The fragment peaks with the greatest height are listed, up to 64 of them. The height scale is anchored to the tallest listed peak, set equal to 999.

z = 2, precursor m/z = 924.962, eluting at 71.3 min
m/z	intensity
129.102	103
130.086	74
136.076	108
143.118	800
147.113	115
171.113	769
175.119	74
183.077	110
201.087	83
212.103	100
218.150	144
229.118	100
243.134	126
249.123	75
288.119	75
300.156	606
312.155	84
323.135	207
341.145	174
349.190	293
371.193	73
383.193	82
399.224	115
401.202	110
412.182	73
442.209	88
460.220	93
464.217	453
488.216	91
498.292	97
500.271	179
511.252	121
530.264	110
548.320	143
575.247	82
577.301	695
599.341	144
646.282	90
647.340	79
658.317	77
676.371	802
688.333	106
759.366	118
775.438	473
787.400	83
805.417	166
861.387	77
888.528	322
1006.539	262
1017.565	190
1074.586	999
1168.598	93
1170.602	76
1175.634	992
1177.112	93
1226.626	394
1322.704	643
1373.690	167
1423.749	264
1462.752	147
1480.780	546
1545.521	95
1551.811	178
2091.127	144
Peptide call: LESFFGYSLEQPIYR (90%)
Modifications: none
Calculated monoisotopic mass: 1847.9094 Da
Bond coverage: 6 of 14
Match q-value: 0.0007
Neutral mass: 1847.909 Da
Order not shown by the fragments: L1-E2, S3-G6, Y7-L9, P12-Y14
Fragment annotation: y1+ (175.119), y4+ (548.320), y5+ (676.371), y6+ (805.417), y9+ (1168.598), b2+ (243.134), y6-H2O+ (787.400), b3-H2O+ (312.155), imm Y (136.076)

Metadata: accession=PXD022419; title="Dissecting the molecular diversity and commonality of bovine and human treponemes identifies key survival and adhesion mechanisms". The sample: organism: Treponema phagedenis; material: cell pellet. The peptides result from digestion with trypsin. Spectra from Q Exactive.